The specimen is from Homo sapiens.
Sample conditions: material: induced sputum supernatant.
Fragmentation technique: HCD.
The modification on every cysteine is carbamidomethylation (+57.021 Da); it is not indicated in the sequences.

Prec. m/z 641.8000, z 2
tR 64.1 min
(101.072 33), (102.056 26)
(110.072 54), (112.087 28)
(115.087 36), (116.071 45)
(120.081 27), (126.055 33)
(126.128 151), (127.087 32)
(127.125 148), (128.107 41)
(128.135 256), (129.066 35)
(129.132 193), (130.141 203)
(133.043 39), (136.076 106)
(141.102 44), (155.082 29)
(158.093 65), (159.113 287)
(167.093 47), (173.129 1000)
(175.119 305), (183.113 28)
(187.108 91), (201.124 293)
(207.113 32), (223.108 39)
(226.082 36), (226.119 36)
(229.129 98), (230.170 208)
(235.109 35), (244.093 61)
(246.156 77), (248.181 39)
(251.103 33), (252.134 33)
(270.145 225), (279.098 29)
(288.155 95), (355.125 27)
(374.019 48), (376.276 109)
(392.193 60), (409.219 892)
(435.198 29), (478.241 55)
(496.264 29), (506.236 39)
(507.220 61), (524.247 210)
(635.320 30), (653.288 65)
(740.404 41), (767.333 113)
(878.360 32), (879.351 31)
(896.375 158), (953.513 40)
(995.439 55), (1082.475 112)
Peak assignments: 173.129: a2, 409.219: y3, 175.119: y1, 201.124: b2, 159.113: int. SV-CO, 270.145: b3-H2O, 524.247: y4, 896.375: y7, 767.333: y6, 1082.475: y9, 136.076: Y immonium, 229.129: y2-NH3, 288.155: b3, 187.108: int. SV, 246.156: y2, 653.288: y5, 158.093: y1-NH3, 244.093: int. EN, 507.220: y4-NH3, 392.193: y3-NH3, 995.439: y8, 506.236: y4-H2O, 226.082: int. EN-H2O, 235.109: int. YA, 251.103: int. N(deam)Y-CO, 207.113: int. YA-CO, 878.360: y7-H2O, 879.351: y7-NH3, 279.098: int. N(deam)Y, 112.087: R-NH3 immonium, 183.113: b2-H2O, 102.056: E immonium
ID: SLSVENEN(deam)YAR - 99%
Modified residues: deamidation on N8
Monoisotopic mass: 1281.5837 Da
Matched intensity: 68%
Cleavages seen: 9 of 10
Species: Homo sapiens
Order not fixed by the main ion series: S1-L2